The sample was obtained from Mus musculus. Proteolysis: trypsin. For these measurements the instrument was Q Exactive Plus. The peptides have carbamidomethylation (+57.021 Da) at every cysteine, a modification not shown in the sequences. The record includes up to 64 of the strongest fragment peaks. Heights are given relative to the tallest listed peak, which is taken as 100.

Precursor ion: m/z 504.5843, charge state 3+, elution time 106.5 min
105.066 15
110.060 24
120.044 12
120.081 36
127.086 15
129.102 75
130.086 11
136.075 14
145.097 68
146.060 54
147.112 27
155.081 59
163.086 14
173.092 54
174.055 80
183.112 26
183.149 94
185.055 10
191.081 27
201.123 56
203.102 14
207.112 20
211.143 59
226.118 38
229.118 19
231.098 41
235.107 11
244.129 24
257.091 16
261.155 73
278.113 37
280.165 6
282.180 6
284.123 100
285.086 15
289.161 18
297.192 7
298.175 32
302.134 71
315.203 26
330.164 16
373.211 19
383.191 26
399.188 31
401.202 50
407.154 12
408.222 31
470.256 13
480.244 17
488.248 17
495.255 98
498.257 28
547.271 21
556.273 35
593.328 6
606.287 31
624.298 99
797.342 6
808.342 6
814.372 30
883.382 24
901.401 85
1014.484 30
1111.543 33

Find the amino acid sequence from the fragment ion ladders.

The precursor, m/z 504.5843 with charge state 3+, has neutral mass 1510.731 Da.

The y ladder begins at 19.018 (water plus a proton) and is read from the C-terminus:
y1 147.112: +128.094 = K
y2 261.155: +114.043 = N
y3 408.222: +147.067 = F
y4 495.255: +87.033 = S
y5 624.298: +129.043 = E
y6 814.372: +190.074 = W(+3.99)
y7 901.401: +87.029 = S
y8 1014.484: +113.083 = L/I
y9 1111.543: +97.059 = P
The whole peptide (MH+) lies 400.20 above the last y ion, matching a gap that this step does not resolve

Beginning at a proton (1.007), read the b ions from the N-terminus:
b2 173.092: +172.085 = a gap that could be A + T
b3 302.134: +129.042 = E
b4 401.202: +99.068 = V
b5 498.257: +97.055 = P

What the steps support is {172.085}EVPLSW[Trp->Kynurenin]ESFNK; they leave the rest open. Mass does not tell L from I, so L stands for either.

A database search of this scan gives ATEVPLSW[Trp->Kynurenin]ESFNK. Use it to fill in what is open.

Gap 172.085 -> AT (172.085)
Peptide mass: 1510.730 Da (calculated).

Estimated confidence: 90%
Labelled peaks: 147.112 = y1 | 261.155 = y2 | 408.222 = y3 | 495.255 = y4 | 624.298 = y5 | 814.372 = y6 | 901.401 = y7 | 1014.484 = y8 | 1111.543 = y9 | 556.273 = y9++ | 173.092 = b2 | 302.134 = b3 | 401.202 = b4 | 498.257 = b5 | 129.102 = y1-H2O | 130.086 = y1-NH3 | 244.129 = y2-NH3 | 606.287 = y5-H2O | 797.342 = y6-NH3 | 547.271 = y9-H2O++ | 155.081 = b2-H2O | 284.123 = b3-H2O | 383.191 = b4-H2O | 480.244 = b5-H2O | 593.328 = b6-H2O | 145.097 = a2 | 183.112 = int. LS-H2O | 183.149 = int. PL-CO | 201.123 = int. LS | 203.102 = int. TE-CO | 207.112 = int. SF-CO | 211.143 = int. PL | 229.118 = int. EV | 231.098 = int. TE | 235.107 = int. SF | 278.113 = int. SW[Trp->Kynurenin] | 280.165 = int. PLS-H2O | 298.175 = int. PLS | 330.164 = int. TEV | 407.154 = int. SW[Trp->Kynurenin]E | 488.248 = int. PLSW[Trp->Kynurenin] | 120.081 = immonium F